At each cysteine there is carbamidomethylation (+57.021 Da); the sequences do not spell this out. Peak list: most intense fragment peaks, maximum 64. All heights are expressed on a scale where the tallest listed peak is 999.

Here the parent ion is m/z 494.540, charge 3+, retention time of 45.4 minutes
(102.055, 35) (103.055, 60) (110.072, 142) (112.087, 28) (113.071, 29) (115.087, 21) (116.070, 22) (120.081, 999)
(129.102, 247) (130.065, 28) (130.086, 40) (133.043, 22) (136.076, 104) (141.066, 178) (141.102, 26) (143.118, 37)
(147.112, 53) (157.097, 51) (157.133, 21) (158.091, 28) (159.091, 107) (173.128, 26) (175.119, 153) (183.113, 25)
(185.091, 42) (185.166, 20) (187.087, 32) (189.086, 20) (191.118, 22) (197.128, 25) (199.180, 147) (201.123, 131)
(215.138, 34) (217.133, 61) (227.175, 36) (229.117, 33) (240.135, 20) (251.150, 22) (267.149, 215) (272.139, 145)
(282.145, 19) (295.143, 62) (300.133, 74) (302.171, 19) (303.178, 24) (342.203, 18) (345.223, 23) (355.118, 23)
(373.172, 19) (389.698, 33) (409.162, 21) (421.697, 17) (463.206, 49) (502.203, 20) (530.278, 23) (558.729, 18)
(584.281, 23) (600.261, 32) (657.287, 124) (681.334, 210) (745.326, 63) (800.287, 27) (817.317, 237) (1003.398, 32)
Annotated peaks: y1 +R = 175.119, y2 +Q = 303.178, y3 +C = 463.206, y4 +H = 600.261, y5 +G = 657.287, y6 +C = 817.317, y6^2 = 409.162, y7 +W = 1003.398, y7^2 = 502.203, y1-NH3 = 158.091, y6-NH3 = 800.287, int. CGH = 355.118, H immonium = 110.072, R-NH3 immonium = 112.087, F immonium = 120.081, C(cam) immonium = 133.043, Y immonium = 136.076, W immonium = 159.091
Peptide call: FYAPWCGHCQR
Estimated confidence: 0.90
Alternatives: none in contention
Share of listed intensity explained: 46%
Observed mass: 1480.598 Da
Order not fixed by the main ion series: F1-P4

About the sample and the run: Biological source: Homo sapiens. Frag. method: HCD.